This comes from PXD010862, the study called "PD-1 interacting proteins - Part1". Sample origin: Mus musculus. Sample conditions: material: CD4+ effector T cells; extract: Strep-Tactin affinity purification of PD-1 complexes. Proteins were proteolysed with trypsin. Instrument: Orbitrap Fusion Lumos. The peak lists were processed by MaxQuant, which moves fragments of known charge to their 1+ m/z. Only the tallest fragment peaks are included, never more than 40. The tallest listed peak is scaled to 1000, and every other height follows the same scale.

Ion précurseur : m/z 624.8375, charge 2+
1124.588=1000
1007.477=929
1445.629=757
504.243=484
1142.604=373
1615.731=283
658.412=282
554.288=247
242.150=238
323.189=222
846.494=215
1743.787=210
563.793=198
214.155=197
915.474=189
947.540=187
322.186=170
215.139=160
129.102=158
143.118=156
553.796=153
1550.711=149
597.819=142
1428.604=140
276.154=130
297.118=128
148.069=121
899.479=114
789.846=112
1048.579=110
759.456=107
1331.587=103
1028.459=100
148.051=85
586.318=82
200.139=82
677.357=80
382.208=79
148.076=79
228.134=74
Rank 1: EATTSTPLLTSK
Match probability: 90%
PTMs: none
Error: -0.4 ppm
Explained intensity: 12%
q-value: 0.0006
From protein: Nuclear valosin-containing protein-like (Nvl, Q9DBY8)
Protein's organism: Mus musculus
Precursor neutral mass: 1247.660 Da
Assigned peaks: {"658.41": "y6+", "759.46": "y7+", "846.49": "y8+", "947.54": "y9+", "1048.58": "y10+", "129.10": "y1-H2O+"}